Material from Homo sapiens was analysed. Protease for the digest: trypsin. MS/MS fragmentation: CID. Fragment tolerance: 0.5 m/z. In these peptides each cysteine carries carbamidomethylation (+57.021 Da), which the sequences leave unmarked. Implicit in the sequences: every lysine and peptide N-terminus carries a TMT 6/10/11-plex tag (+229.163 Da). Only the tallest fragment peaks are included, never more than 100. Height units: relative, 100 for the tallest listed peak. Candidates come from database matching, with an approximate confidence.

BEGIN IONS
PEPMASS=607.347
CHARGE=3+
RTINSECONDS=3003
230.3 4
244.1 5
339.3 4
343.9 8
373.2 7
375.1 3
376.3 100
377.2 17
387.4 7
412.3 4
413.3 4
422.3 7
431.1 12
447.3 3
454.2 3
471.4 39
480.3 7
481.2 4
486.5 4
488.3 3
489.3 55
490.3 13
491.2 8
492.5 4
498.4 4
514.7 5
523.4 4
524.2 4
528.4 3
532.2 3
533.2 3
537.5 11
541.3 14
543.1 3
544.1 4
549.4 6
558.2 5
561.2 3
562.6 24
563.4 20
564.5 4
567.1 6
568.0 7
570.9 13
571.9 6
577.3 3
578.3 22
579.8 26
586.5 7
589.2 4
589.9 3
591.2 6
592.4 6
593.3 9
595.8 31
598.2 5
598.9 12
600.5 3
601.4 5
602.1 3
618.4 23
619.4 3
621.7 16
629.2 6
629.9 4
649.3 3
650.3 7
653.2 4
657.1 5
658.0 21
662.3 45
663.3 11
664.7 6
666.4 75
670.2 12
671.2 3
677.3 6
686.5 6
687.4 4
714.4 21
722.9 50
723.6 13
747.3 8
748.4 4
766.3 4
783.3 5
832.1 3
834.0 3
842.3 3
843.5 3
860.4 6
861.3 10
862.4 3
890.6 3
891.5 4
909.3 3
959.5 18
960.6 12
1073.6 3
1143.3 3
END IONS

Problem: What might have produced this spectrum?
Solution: TSMLPTVNEELK - 0.99

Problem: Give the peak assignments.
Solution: 376.3 y1 | 377.2 y1 M+1 | 431.1 b6++ or y5++ | 471.4 b7-H2O++ or y2-H2O | 489.3 y2 | 490.3 y2 M+1 | 537.5 b8++ | 549.4 b3 | 570.9 y8-H2O++ | 579.8 y8++ | 593.3 b9-H2O++ or b9-NH3++ | 618.4 y3 | 619.4 y3 M+1 | 662.3 b4 | 663.3 b4 M+1 | 666.4 b10++ | 722.9 b11++ | 747.3 y4 | 748.4 y4 M+1 | 843.5 y5-H2O | 860.4 b6 | 959.5 b7 | 1073.6 b8

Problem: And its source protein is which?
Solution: Calcium homeostasis modulator protein 5 (CALHM5, Q8N5C1), residues 161 to 172.

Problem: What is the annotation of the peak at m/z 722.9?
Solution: m/z 722.9, ion b11++, the first 11 residues (TSMLPTVNEEL), charge 2+.

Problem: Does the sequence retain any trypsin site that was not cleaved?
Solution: No.

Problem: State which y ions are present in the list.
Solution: y1, y2, y3, y4 and y8.